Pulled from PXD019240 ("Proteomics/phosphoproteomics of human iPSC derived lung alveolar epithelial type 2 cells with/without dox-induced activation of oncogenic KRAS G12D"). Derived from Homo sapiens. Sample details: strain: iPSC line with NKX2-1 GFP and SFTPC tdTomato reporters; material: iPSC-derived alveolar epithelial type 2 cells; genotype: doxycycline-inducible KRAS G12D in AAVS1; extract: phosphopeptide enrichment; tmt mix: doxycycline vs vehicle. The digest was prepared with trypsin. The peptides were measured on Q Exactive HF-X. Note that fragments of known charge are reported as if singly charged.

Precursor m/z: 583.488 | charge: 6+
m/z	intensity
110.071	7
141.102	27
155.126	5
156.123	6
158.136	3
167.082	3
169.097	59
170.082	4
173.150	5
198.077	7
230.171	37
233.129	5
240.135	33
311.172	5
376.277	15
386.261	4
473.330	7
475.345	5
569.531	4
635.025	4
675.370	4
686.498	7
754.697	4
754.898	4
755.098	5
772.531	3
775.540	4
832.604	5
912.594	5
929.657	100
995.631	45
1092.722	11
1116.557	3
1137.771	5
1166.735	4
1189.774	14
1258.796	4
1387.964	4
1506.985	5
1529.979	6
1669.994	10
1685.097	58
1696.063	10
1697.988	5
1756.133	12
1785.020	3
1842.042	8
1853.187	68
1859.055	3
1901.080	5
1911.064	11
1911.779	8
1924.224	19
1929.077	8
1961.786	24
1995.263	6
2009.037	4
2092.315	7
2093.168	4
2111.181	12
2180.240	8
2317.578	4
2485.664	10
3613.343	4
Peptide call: [TMT6plex]-VK[TMT6plex]PET[Phospho]PPRQSHSGSIS[Phospho]PYPK[TMT6plex]VK[TMT6plex] - likely or [TMT6plex]-VK[TMT6plex]PETPPRQS[Phospho]HSGSIS[Phospho]PYPK[TMT6plex]VK[TMT6plex] - unlikely or [TMT6plex]-VK[TMT6plex]PETPPRQSHS[Phospho]GSIS[Phospho]PYPK[TMT6plex]VK[TMT6plex] - unlikely
From protein: Serine/arginine repetitive matrix protein 2 (SRRM2, Q9UQ35)
Location: 979-1000
Species: Homo sapiens
Measured neutral mass: 3494.884 Da
Interpreted peaks (top candidate):
immonium H 110.071
whole tag 230.171
y1 376.277
y2 475.345
b2 686.498
y3 832.604
b4 912.594
y4 929.657
b5-H3PO4 995.631
y5 1092.722
y6 1189.774
y7-H3PO4 1258.796
b11-H3PO4 1697.988
b12-H3PO4 1785.020
b13-H3PO4 1842.042
b14-H3PO4 1929.077
b14-H2O 2009.037